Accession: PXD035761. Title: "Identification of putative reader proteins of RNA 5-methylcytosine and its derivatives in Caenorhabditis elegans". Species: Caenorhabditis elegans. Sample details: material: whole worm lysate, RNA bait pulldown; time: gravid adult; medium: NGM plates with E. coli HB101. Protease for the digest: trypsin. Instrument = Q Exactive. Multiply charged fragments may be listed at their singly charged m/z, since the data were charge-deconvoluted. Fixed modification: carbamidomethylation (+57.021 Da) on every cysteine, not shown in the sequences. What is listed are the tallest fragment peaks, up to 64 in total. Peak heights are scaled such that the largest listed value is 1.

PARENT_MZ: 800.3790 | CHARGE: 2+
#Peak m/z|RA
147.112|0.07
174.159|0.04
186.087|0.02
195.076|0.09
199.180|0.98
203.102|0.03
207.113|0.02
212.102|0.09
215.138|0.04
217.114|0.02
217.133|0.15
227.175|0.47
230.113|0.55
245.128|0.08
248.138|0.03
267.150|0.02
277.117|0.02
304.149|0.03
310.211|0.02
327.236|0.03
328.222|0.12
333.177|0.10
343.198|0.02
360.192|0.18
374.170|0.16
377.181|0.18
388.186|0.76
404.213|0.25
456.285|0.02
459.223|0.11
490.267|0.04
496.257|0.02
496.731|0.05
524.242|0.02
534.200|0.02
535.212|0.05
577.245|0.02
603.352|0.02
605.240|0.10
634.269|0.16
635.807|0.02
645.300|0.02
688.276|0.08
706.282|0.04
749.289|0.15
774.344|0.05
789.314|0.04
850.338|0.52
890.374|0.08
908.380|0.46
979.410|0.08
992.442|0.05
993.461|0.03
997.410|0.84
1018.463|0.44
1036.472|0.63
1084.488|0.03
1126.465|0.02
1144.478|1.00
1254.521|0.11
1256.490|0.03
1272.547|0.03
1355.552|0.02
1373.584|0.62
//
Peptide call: IITQFFTDDDAGEK - secure
Calculated mass: 1598.7464 Da | Intensity explained: 62% | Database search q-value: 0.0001 | Observed mass: 1598.743 Da | Order taken from the database: G12-E13
Peak labels: 147.112 (y1), 199.180 (a2), 212.102 (int(TQ-H2O)), 215.138 (int(IT)), 227.175 (b2), 230.113 (int(TQ)), 310.211 (b3-H2O), 328.222 (b3), 333.177 (y3), 343.198 (int(ITQ)), 377.181 (int(TQF)), 404.213 (y4), 456.285 (b4), 490.267 (int(ITQF)), 603.352 (b5), 634.269 (y6), 749.289 (y7), 850.338 (y8), 979.410 (y9-H2O), 997.410 (y9), 1126.465 (y10-H2O), 1144.478 (y10), 1254.521 (y11-H2O), 1272.547 (y11), 1373.584 (y12)